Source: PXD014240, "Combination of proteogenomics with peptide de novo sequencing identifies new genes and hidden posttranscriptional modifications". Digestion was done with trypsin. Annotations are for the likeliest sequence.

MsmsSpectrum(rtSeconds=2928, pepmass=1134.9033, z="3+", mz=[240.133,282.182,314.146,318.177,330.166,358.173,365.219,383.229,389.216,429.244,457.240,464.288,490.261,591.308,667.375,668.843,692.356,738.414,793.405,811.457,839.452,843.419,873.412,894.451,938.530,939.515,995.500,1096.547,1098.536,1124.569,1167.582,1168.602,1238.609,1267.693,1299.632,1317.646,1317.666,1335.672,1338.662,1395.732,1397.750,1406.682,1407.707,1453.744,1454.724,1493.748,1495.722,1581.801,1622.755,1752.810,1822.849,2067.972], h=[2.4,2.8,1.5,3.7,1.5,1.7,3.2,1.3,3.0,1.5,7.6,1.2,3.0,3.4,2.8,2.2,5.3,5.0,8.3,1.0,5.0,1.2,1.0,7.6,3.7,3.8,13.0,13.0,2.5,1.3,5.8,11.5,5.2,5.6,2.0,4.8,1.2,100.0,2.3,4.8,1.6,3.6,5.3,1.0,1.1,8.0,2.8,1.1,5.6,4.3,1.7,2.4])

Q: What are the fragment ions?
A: 240.13 = internal APA | 282.18 = internal PIA | 314.15 = internal QGQ | 318.18 = y4 | 330.17 = internal VTE | 358.17 = b4 | 383.23 = internal PIAT | 389.22 = y5 | 429.24 = a5 | 457.24 = b5 | 490.26 = y6 | 591.31 = y7 | 667.38 = b7 | 692.36 = y8 | 738.41 = b8 | 793.41 = y9 | 839.45 = b9 | 894.45 = y10 | 938.53 = b10 | 995.50 = y11 | 1096.55 = y12 | 1167.58 = y13 | 1238.61 = y14 | 1267.69 = b13 | 1317.67 = y15-H2O | 1335.67 = y15 | 1395.73 = b14 | 1406.68 = b29++ | 1493.75 = y17 | 1822.85 = y20

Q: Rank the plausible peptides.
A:
  GKGDVPIATVTEVQGQAEESAPAATTTTTTTAGGGK (very high)

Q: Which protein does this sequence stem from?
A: BTB domain-containing protein (SMACR_07310, A0A8S8ZHR1), residues 1794 to 1829.

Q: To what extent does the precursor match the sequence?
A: Calculation gives m/z 1134.9005, hence an error of +2.4 ppm.

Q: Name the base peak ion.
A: m/z 1335.672: y15, the last 15 residues (PAATTTTTTTAGGGK), charge 1+.

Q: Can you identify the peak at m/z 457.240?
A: At m/z 457.240: b5, corresponding to the first 5 residues (GKGDV), charge 1+.